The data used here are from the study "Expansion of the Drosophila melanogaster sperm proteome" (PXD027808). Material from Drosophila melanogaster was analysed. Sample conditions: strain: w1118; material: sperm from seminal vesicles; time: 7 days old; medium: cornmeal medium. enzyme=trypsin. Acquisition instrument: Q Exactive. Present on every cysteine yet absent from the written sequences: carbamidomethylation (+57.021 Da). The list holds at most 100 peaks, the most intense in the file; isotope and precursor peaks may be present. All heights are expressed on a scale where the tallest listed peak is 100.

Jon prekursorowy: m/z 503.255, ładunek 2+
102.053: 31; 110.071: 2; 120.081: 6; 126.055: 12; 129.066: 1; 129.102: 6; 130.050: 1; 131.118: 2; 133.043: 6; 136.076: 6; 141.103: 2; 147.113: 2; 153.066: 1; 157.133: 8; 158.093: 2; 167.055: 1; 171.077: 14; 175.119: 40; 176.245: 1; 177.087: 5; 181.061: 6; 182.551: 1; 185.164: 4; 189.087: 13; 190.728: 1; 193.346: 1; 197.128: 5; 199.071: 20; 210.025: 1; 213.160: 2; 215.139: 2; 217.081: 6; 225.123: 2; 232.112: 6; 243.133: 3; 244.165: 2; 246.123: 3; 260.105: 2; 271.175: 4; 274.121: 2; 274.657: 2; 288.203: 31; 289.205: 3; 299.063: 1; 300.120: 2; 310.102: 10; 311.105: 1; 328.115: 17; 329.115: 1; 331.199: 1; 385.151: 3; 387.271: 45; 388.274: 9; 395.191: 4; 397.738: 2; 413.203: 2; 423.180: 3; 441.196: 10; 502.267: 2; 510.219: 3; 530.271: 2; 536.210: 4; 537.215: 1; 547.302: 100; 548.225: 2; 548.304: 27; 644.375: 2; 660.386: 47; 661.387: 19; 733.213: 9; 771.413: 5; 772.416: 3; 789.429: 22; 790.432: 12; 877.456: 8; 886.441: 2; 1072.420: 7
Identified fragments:
175.119: y1
288.203: y2
387.271: y3
547.302: y4
660.386: y5
789.429: y6
217.081: b2
158.093: y1-NH3
271.175: y2-NH3
530.271: y4-NH3
771.413: y6-H2O
199.071: b2-H2O
328.115: b3-H2O
441.196: b4-H2O
102.053: a1
189.087: a2
185.164: int. VI-CO
213.160: int. VI
215.139: int. EL-CO
225.123: int. EL-H2O
232.112: int. CV-CO
243.133: int. EL
260.105: int. CV
274.121: int. LC
133.043: C(cam) immonium
289.205: y2 isotope
329.115: b3-H2O isotope
388.274: y3 isotope
548.304: y4 isotope
661.387: y5 isotope
772.416: y6-H2O isotope
790.432: y6 isotope
ID: ESELCVIR
Match probability: 99%
Other possibilities: -
Molecular formula: C41H72N12O15S
Calculated mass: 1004.4961 Da
Share of listed intensity explained: 75%
Cleavages seen: 6 of 7
Stretches of unproven order: E1-S2